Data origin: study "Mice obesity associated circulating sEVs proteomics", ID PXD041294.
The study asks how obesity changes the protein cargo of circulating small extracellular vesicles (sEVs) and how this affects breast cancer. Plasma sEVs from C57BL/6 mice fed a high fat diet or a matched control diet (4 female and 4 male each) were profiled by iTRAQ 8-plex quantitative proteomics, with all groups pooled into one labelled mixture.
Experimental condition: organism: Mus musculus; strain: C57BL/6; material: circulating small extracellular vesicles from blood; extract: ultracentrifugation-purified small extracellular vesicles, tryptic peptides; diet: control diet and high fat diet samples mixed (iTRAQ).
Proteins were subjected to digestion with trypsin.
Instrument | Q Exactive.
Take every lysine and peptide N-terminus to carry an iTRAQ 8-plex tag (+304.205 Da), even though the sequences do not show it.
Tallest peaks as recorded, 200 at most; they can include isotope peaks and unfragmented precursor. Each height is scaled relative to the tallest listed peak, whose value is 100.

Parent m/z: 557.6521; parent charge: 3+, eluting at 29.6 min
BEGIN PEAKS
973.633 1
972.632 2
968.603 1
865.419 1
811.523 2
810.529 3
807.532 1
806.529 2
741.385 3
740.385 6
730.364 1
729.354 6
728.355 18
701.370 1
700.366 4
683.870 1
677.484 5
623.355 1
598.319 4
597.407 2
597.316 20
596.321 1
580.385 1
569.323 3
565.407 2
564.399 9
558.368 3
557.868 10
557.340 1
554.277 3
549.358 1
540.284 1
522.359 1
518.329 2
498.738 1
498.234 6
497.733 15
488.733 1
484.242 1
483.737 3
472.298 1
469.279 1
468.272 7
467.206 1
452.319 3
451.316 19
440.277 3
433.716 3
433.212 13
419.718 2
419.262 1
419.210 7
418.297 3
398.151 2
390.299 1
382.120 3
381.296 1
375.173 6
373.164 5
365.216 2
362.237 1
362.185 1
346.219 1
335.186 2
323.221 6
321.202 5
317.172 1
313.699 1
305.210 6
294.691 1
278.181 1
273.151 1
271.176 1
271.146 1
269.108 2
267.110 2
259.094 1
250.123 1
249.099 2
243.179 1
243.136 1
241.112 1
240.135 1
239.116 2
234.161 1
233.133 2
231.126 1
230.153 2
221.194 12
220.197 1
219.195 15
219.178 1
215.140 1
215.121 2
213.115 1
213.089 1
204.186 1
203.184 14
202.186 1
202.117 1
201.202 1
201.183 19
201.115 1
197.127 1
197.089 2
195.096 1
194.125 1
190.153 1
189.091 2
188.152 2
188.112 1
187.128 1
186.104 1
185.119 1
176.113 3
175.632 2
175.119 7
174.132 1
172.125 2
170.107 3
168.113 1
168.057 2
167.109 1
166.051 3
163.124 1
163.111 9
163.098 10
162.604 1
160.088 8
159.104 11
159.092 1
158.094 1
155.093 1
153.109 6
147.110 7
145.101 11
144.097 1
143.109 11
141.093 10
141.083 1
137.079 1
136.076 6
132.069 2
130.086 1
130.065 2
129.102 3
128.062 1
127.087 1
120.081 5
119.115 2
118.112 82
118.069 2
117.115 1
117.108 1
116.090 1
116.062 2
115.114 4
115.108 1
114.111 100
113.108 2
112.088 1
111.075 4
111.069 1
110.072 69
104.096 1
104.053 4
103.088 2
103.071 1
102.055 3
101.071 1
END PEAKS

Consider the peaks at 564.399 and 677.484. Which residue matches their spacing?
Measured gap 113.085 versus residue mass 113.084: a match to leucine or isoleucine (L/I).

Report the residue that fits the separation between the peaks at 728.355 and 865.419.
Observed 137.064, residue mass 137.059, matched to histidine (H).

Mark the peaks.
Imm-E (102.055); Imm-M (104.053); Imm-H (110.072); Imm-H M+1 (111.075); tag reporter (113.108); tag reporter (114.111); tag reporter (115.108); tag reporter (115.114); tag reporter (117.108); tag reporter (117.115); tag reporter (118.112); tag reporter (119.115); Imm-Y (136.076); Imm-Y M+1 (137.079); internal MH-CO (241.112); internal HE-H2O (249.099); internal HE (267.110); internal MH (269.108); intact tag (305.210); internal EMH (398.151); b4++ (433.212); b4++ M+1 (433.716); a1 (440.277); y1 (451.316); y1 M+1 (452.319); b1 (468.272); b1 M+1 (469.279); y5++ (472.298); b5-H2O++ (488.733); b5++ (497.733); b5++ M+1 (498.234); b5++ M+2 (498.738); b6++ (554.277); y2 (564.399); y2 M+1 (565.407); a2 (569.323); b2 (597.316); b2 M+1 (598.319); y3 (677.484); a3 (700.366); a3 M+1 (701.370); b3 (728.355); b3 M+1 (729.354); b3 M+2 (730.364); y4 (806.529); y4 M+1 (807.532); b4 (865.419)

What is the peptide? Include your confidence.
YEMHELLK
Reliability: 0.99

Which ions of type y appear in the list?
y1, y2, y3, y4 and y5.

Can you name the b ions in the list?
b1, b2, b3, b4, b5 and b6.

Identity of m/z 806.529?
The ion y4 accounts for m/z 806.529: the last 4 residues (ELLK), charge 1+.

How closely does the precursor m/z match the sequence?
The m/z calculates to 557.6514, so the error is +1.3 ppm.